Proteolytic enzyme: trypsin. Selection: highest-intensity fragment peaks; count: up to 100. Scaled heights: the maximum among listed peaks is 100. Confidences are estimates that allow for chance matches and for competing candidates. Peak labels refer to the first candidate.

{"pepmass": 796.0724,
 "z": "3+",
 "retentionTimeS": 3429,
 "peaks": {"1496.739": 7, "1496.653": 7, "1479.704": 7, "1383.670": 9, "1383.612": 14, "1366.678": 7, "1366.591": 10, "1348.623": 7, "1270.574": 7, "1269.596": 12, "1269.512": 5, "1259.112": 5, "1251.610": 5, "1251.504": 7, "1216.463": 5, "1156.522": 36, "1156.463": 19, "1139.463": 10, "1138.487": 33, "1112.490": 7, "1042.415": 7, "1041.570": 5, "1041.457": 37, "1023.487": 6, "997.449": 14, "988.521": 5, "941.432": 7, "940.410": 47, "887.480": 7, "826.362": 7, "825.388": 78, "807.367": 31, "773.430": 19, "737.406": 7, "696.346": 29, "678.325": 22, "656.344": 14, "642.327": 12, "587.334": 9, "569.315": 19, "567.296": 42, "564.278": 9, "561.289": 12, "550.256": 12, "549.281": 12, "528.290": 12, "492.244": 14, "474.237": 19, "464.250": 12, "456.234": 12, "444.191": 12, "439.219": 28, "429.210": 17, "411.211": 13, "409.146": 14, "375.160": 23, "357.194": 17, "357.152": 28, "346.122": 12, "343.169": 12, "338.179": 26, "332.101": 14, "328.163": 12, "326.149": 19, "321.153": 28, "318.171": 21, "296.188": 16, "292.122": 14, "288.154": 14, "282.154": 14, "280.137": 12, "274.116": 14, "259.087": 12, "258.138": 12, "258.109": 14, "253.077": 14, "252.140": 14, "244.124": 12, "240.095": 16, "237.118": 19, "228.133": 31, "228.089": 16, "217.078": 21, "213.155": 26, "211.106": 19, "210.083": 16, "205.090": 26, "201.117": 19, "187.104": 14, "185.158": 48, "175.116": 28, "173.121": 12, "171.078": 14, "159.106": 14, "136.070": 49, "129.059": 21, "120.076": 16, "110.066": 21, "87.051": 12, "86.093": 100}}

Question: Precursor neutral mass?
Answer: 2385.195 Da. Working: subtract the proton mass 1.00728 from the m/z, then multiply by 3.

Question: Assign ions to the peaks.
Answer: [(175.116, "y1"), (338.179, "y2"), (439.219, "y3"), (567.296, "y4"), (696.346, "y5"), (825.388, "y6"), (940.410, "y7"), (1041.457, "y8"), (1156.463, "y9"), (1269.596, "y10"), (1383.612, "y11"), (1496.653, "y12"), (213.155, "b2"), (321.153, "y2-NH3"), (211.106, "y3-H2O++"), (549.281, "y4-H2O"), (550.256, "y4-NH3"), (678.325, "y5-H2O"), (807.367, "y6-H2O"), (1138.487, "y9-H2O"), (1139.463, "y9-NH3"), (1251.504, "y10-H2O"), (1366.591, "y11-NH3"), (1479.704, "y12-NH3"), (587.334, "b6-H2O"), (773.430, "b8-H2O"), (185.158, "a2"), (288.154, "internal STV"), (343.169, "internal NLD"), (346.122, "internal TDE")]

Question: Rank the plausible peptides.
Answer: VIFGSTVSVLNLDTDEEQTYR (0.99)